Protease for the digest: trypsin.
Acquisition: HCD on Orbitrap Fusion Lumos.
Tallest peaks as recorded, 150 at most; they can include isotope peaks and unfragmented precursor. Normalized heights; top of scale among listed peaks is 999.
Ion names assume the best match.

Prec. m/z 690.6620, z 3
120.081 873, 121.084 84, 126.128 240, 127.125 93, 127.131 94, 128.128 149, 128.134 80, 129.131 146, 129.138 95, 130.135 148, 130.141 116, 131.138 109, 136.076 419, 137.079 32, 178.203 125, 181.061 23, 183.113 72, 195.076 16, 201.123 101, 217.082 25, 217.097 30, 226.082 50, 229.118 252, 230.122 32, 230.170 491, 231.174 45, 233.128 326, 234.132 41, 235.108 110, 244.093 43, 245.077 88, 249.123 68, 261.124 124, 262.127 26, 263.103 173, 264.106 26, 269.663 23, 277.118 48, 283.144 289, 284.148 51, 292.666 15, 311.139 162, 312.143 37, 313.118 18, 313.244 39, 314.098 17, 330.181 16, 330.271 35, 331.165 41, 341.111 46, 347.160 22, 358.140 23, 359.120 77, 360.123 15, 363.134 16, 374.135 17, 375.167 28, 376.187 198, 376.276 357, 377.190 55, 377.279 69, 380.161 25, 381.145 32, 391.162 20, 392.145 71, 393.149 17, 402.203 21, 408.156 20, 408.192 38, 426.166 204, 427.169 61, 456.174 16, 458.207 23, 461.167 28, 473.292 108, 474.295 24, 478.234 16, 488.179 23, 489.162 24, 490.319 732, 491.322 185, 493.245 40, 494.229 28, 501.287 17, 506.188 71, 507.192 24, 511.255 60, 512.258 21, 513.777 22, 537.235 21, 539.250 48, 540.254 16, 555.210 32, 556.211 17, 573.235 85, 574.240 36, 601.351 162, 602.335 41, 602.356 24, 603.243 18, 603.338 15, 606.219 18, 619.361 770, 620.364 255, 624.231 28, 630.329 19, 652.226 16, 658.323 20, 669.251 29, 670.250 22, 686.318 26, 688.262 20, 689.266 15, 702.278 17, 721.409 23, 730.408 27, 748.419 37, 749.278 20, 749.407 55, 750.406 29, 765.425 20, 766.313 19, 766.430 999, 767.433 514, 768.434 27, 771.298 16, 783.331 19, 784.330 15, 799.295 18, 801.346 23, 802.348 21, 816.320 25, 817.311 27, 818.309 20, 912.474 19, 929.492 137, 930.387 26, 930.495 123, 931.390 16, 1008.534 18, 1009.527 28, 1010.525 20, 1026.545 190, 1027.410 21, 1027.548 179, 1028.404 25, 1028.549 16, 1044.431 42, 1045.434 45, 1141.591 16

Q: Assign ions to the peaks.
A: 376.276 = y1+, 490.319 = y2+, 619.361 = y3+, 766.430 = y4+, 929.492 = y5+, 1026.545 = y6+, 513.777 = y6++, 229.118 = b2+, 376.187 = b3+, 539.250 = b4+, 686.318 = b5+, 801.346 = b6+, 930.387 = b7+, 1044.431 = b8+, 473.292 = y2-NH3+, 601.351 = y3-H2O+, 602.335 = y3-NH3+, 748.419 = y4-H2O+, 749.407 = y4-NH3+, 912.474 = y5-NH3+, 1008.534 = y6-H2O+, 1009.527 = y6-NH3+, 783.331 = b6-H2O+, 1027.410 = b8-NH3+, 201.123 = a2+, 511.255 = a4+, 658.323 = a5+, 217.082 = DE-CO internal, 226.082 = EN-H2O internal, 233.128 = PY-CO internal, 235.108 = DF-CO internal, 244.093 = EN internal, 245.077 = DE internal, 249.123 = FE-CO internal, 261.124 = PY internal, 263.103 = DF internal, 277.118 = FE internal, 283.144 = FY-CO internal, 311.139 = FY internal, 341.111 = DEN-H2O internal, 359.120 = DEN internal, 374.135 = FDE-H2O internal, 375.167 = NPY internal, 391.162 = FEN internal, 392.145 = FDE internal, 408.192 = PYF internal, 426.166 = DFY internal, 456.174 = DENP internal, 458.207 = FYF internal, 506.188 = FDEN internal, 537.235 = PYFE internal, 555.210 = YFDE internal, 573.235 = DFYF internal, 120.081 = Imm-F, 136.076 = Imm-Y, 230.170 = cleaved tag, 126.128 = tag reporter, 127.125 = tag reporter, 127.131 = tag reporter, 128.128 = tag reporter, 128.134 = tag reporter, 129.131 = tag reporter, 129.138 = tag reporter, 130.135 = tag reporter, 130.141 = tag reporter, 131.138 = tag reporter, 121.084 = Imm-F 13C, 137.079 = Imm-Y 13C, 230.122 = b2+ 13C, 231.174 = cleaved tag 13C, 234.132 = PY-CO internal 13C, 262.127 = PY internal 13C, 264.106 = DF internal 13C, 284.148 = FY-CO internal 13C, 312.143 = FY internal 13C, 360.123 = DEN internal 13C, 377.190 = b3+ 13C, 377.279 = y1+ 13C, 393.149 = FDE internal 13C, 427.169 = DFY internal 13C, 474.295 = y2-NH3+ 13C, 491.322 = y2+ 13C, 507.192 = FDEN internal 13C, 512.258 = a4+ 13C, 540.254 = b4+ 13C, 556.211 = YFDE internal 13C, 574.240 = DFYF internal 13C, 602.356 = y3-H2O+ 13C, 603.338 = y3-NH3+ 13C, 620.364 = y3+ 13C, 750.406 = y4-NH3+ 13C, 767.433 = y4+ 13C, 768.434 = y4+ 13C2, 784.330 = b6-H2O+ 13C, 802.348 = b6+ 13C, 930.495 = y5+ 13C, 931.390 = b7+ 13C, 1010.525 = y6-NH3+ 13C, 1027.548 = y6+ 13C, 1028.404 = b8-NH3+ 13C, 1028.549 = y6+ 13C2, 1045.434 = b8+ 13C

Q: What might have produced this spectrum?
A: IDFYFDENPYFENK[TMT6plex] 99%

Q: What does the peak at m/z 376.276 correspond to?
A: The ion y1+ gives the peak at m/z 376.276; it corresponds to the last residue (K), charge 1+.

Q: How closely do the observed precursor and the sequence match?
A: By calculation the m/z is 690.6613, which means an error of +1.0 ppm.

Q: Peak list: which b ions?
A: b2, b3, b4, b5, b6, b7 and b8.